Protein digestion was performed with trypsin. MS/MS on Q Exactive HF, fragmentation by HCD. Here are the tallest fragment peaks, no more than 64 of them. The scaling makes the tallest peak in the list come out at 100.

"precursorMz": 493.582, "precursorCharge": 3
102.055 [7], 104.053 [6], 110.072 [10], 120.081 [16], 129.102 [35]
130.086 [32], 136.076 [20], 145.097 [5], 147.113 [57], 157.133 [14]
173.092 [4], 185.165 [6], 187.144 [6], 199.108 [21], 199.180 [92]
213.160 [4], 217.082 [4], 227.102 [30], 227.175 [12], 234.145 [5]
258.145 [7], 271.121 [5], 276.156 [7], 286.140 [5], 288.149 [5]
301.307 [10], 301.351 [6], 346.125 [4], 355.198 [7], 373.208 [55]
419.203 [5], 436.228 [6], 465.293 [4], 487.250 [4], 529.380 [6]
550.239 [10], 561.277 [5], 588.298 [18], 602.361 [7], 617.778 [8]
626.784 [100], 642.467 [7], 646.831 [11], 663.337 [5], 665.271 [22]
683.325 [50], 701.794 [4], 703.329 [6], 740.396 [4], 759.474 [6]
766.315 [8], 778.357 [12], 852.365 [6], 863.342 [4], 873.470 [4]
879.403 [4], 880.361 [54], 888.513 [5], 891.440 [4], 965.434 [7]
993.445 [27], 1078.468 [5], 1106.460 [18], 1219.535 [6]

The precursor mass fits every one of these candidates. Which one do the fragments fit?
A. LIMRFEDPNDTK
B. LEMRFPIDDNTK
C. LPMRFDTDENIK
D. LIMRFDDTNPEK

Answer: D
Count of matched b and y ions: 5 for A, 2 for B, 3 for C and 10 for D.

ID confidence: 0.99
Fragment assignments: 102.055 (imm. E), 104.053 (imm. M), 120.081 (imm. F), 129.102 (y1-H2O), 130.086 (y1-NH3), 147.113 (y1), 199.108 (int. PE-CO), 199.180 (a2), 217.082 (int. DT), 227.102 (int. PE), 227.175 (b2), 258.145 (y2-H2O), 276.156 (y2), 286.140 (y5-NH3²⁺), 288.149 (int. MR), 355.198 (y3-H2O), 373.208 (y3), 419.203 (int. RFD), 487.250 (y4), 588.298 (y5), 617.778 (y10-H2O²⁺), 626.784 (y10²⁺), 683.325 (y11²⁺), 703.329 (y6), 891.440 (b7)